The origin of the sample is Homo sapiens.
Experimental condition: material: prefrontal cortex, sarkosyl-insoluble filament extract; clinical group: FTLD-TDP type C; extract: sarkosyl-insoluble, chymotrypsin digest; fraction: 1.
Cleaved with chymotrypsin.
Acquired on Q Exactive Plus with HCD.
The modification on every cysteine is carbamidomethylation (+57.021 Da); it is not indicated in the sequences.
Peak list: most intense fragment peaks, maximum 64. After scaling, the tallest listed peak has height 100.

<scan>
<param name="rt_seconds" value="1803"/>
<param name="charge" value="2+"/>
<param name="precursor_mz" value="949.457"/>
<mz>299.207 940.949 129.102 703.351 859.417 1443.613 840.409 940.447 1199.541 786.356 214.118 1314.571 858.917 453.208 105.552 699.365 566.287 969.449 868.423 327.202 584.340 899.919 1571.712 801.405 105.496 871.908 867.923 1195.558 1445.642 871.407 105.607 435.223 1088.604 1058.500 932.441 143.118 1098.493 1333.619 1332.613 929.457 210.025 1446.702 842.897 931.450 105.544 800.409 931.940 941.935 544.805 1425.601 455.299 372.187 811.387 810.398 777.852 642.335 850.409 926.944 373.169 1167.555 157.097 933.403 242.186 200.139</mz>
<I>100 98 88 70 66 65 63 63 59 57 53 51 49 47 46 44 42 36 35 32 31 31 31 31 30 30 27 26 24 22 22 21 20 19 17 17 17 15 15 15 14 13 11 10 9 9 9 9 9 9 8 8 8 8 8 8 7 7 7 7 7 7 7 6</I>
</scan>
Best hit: VGGIKEDTEEHHLRDY
Conf.: 0.99
Modified residues: none | Molecular formula: C81H124N24O29 | Monoisotopic mass: 1896.8966 Da | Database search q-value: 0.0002 | Residues whose order the peaks leave open: none
Peak identities: 453.208 = y3, 566.287 = y4, 703.351 = y5, 840.409 = y6, 969.449 = y7, 1098.493 = y8, 1199.541 = y9, 1314.571 = y10, 1443.613 = y11, 1571.712 = y12, 786.356 = y12++, 842.897 = y13++, 871.407 = y14++, 899.919 = y15++, 157.097 = b2, 214.118 = b3, 327.202 = b4, 455.299 = b5, 584.340 = b6, 699.365 = b7, 800.409 = b8, 929.457 = b9, 1058.500 = b10, 1195.558 = b11, 1332.613 = b12, 801.405 = b14++, 858.917 = b15++, 1425.601 = y11-H2O, 850.409 = b15-NH3++, 129.102 = a2, 299.207 = a4, 1167.555 = a11, 940.447 = parent-H2O++, 940.949 = parent-NH3++, 242.186 = IK internal, 373.169 = KED internal, 859.417 = b15++ iso1, 871.908 = y14++ iso1, 1333.619 = b12 iso1